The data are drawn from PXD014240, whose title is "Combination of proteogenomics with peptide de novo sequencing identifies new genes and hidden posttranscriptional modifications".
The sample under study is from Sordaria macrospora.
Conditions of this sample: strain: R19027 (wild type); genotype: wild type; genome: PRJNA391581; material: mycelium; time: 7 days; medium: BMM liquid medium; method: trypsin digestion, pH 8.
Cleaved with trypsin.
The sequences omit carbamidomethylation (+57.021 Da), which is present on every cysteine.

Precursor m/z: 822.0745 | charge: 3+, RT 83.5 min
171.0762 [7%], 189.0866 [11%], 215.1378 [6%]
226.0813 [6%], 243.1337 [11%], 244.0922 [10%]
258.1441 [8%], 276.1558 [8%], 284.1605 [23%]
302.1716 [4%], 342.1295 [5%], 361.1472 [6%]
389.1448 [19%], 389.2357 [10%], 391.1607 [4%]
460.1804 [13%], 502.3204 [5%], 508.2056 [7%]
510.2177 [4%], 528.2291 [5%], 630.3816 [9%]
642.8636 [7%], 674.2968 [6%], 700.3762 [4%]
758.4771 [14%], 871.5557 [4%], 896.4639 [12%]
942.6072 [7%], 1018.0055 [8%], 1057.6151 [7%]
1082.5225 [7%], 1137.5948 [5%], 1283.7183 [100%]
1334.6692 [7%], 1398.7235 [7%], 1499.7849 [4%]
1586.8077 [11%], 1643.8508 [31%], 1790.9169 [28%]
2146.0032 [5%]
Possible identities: {"STLENEFGSTDPEDAIKQILEK": "very strong, 99%"}
Formula: C106H170N26O41
Monoisotopic mass: 2463.2017 Da
Share of listed intensity explained: 78%
Protein match: Ribosome maturation protein SDO1/SBDS N-terminal domain-containing protein (SMACR_04847, A5AC82)
Neutral mass: 2463.202 Da
Peaks accounted for: 171.08 b2-H2O+ | 189.09 b2+ | 215.14 int. TL | 226.08 int. EN-H2O | 243.13 int. LE | 244.09 int. EN | 258.14 y2-H2O+ | 276.16 y2+ | 284.16 b3-H2O+ | 302.17 b3+ | 342.13 int. DPE | 389.24 y3+ | 391.16 int. NEF | 502.32 y4+ | 528.23 b5-NH3+ | 630.38 y5+ | 674.30 b6+ | 758.48 y6+ | 871.56 y7+ | 942.61 y8+ | 1057.62 y9+ | 1283.72 y11+ | 1398.72 y12+ | 1499.78 y13+ | 1586.81 y14+ | 1643.85 y15+ | 1790.92 y16+ | 2146.00 y19-NH3+